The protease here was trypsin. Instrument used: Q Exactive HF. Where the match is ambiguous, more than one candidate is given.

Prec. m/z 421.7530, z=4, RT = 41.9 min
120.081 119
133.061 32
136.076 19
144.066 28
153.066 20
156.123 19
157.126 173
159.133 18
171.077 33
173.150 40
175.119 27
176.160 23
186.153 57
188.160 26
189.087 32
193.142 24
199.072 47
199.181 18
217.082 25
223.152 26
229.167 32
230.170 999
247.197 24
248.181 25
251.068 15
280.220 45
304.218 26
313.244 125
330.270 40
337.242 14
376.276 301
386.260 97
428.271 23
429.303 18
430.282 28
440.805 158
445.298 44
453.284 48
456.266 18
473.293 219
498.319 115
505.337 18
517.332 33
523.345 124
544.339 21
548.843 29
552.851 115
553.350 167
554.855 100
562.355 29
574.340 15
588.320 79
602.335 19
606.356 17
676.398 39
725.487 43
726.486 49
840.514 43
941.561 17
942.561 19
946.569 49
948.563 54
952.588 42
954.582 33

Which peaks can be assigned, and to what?
120.081: F immonium; 230.170: whole tag; 376.276: y1; 440.805: y3++; 445.298: a2; 456.266: b2-NH3; 473.293: b2; 498.319: y4++; 505.337: y2-H2O; 523.345: y2; 548.843: y5++; 574.340: internal K[+229.1629]DT; 588.320: b3; 606.356: y6++

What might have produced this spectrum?
DK[+229.1629]DTDK[+229.1629]FK[+229.1629]
P(correct): 99%
Other candidates: none

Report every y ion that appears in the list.
y1, y2, y3, y4, y5 and y6.

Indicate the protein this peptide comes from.
Eukaryotic translation initiation factor 4H (Eif4h, Q9WUK2), residues 75 to 82; the same sequence is also encoded elsewhere (other genes: 1).